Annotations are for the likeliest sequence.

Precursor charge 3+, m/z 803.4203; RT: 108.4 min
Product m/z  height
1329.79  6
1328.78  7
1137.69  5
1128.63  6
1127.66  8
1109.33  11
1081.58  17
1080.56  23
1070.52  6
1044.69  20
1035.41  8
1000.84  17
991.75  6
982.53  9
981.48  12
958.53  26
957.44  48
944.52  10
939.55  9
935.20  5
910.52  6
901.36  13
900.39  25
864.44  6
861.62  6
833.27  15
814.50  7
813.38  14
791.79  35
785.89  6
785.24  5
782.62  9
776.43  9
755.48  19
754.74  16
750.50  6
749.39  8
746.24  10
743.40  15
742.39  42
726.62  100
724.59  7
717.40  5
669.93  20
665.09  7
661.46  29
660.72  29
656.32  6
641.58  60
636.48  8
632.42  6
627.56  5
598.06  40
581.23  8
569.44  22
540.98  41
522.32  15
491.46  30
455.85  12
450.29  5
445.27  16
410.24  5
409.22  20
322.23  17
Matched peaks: 726.62 b15++; 641.58 b13++; 957.44 y9+; 742.39 b6+; 540.98 b10++; 598.06 b12++; 491.46 b9++; 958.53 y9+ isotope; 900.39 y8+; 1080.56 b10+; 569.44 b11++; 409.22 y3+; 669.93 b14++; 322.23 y2+; 1081.58 b10+ isotope; 1000.84 b21++; 445.27 b3+; 743.40 b6+ isotope; 522.32 y4+; 813.38 y7+; 901.36 y8+ isotope; 981.48 b9+; 455.85 b8++; 776.43 y17-H2O++; 636.48 y13++; 1127.66 y11+; 665.09 y14++; 814.50 y7+ isotope; 991.75 b21-H2O++; 1070.52 y10+; 861.62 b19-H2O++; 910.52 b8+; 1128.63 y11+ isotope; 632.42 b13-H2O++; 410.24 y3+ isotope; 717.40 b15-H2O++; 935.20 b20-H2O++; 1137.69 b11+
ID: [TMT6plex]-GSAPVTPAAVGGSGLGSSGM[Oxidation]LSFR (high, 99%)
PTMs: a TMT 6/10/11-plex tag on the N-terminus and oxidation on M20
Elemental formula: C100[13C]4H171N28[15N]O34S
Theoretical neutral mass: 2407.2368 Da
Precursor error: +0.9 ppm
Explained intensity: 71%
Backbone bonds with an ion: 15 of 23
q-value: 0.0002
Protein's organism: Paratrimastix pyriformis
Measured neutral mass: 2407.239 Da

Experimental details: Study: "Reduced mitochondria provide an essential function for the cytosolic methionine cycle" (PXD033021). Taxonomy: Paratrimastix pyriformis. Sample details: material: cells; tmt channels: differential centrifugation subcellular fractions (LOPIT). The digesting enzyme was trypsin. MS instrument: Orbitrap Fusion | fragmentation: CID. MS2 resolution: low (0.5 m/z tolerance).